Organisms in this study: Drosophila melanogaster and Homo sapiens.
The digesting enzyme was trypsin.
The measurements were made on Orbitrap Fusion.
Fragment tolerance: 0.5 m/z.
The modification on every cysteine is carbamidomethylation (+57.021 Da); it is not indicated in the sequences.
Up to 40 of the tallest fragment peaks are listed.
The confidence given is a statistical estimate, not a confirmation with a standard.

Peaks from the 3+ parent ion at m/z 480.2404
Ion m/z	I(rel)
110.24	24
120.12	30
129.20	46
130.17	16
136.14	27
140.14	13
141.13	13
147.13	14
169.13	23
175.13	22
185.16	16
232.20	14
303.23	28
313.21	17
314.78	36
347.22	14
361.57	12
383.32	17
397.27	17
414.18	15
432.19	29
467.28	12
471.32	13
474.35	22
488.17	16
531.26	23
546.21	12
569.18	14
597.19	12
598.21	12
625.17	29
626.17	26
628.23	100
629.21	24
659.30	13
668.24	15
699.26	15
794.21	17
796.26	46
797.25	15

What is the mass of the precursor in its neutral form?
Evaluating 3 × (m/z − 1.00728) gives 1437.699 Da.

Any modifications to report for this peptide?
No, there is none to report.

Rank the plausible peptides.
QTFEHPAPVEQR
Confidence: 99%

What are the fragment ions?
110.24 (imm H), 120.12 (imm F), 175.13 (y1), 303.23 (y2), 314.78 (y5^2), 397.27 (b7-H2O^2), 414.18 (y3-H2O), 432.19 (y3), 467.28 (y8^2), 474.35 (parent-H2O^3), 488.17 (b4-H2O), 531.26 (y4), 569.18 (b10^2), 625.17 (b5-H2O), 628.23 (y5), 629.21 (y5 13C), 699.26 (y6), 796.26 (y7), 797.25 (y7 13C)

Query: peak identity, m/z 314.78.
The ion at m/z 314.78 is y5^2, corresponding to the last 5 residues (PVEQR), charge 2+.

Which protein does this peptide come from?
ORF1 (sORF, Q8I7Q4, Drosophila melanogaster), residues 5 to 16.